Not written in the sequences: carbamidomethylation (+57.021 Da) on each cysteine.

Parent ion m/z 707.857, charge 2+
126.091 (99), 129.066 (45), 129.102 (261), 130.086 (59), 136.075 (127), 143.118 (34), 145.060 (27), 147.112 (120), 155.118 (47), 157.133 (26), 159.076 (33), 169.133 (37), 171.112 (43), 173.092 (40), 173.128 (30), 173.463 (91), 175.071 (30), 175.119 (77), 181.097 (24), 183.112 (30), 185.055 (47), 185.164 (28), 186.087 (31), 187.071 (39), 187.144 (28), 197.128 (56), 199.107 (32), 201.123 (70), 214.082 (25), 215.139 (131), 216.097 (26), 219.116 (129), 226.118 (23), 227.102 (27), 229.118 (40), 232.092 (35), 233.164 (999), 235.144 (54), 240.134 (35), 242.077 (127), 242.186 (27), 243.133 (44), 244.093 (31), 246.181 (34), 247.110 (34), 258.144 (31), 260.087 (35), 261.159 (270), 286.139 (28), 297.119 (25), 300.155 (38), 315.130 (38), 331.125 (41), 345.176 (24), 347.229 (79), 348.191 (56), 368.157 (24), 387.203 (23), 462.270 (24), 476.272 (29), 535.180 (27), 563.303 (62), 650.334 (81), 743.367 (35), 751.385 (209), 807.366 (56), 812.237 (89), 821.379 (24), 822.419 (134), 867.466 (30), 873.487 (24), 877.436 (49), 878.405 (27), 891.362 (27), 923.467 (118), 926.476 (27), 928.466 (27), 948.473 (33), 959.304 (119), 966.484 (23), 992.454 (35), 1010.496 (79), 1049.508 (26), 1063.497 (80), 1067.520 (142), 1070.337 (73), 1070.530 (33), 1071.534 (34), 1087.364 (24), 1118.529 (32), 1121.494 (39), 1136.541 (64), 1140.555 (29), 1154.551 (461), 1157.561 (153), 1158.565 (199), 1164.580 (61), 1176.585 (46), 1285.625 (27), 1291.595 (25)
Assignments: 147.112 = y1; 246.181 = y2; 347.229 = y3; 476.272 = y4; 563.303 = y5; 650.334 = y6; 751.385 = y7; 822.419 = y8; 923.467 = y9; 1010.496 = y10; 1067.520 = y11; 1154.551 = y12; 261.159 = b2; 348.191 = b3; 129.102 = y1-H2O; 130.086 = y1-NH3; 1049.508 = y11-H2O; 1136.541 = y12-H2O; 387.203 = b4-H2O; 233.164 = a2; 145.060 = int(SG); 173.092 = int(TA); 173.128 = int(LS-CO); 175.071 = int(SS); 183.112 = int(LS-H2O); 201.123 = int(LS); 214.082 = int(SGS-H2O); 232.092 = int(SGS); 240.134 = int(LSG-H2O); 258.144 = int(LSG); 345.176 = int(LSGS)
Call: FLSGSTATSSETVK
Probability: 99%
Alternative assignments: none found
Calculated mass: 1413.6987 Da
Cleavages seen: 12 of 13
Observed mass: 1413.699 Da
Order not fixed by the main ion series: F1-L2

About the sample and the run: Digest: trypsin. Fragmentation was carried out by HCD, with Orbitrap Fusion as the instrument.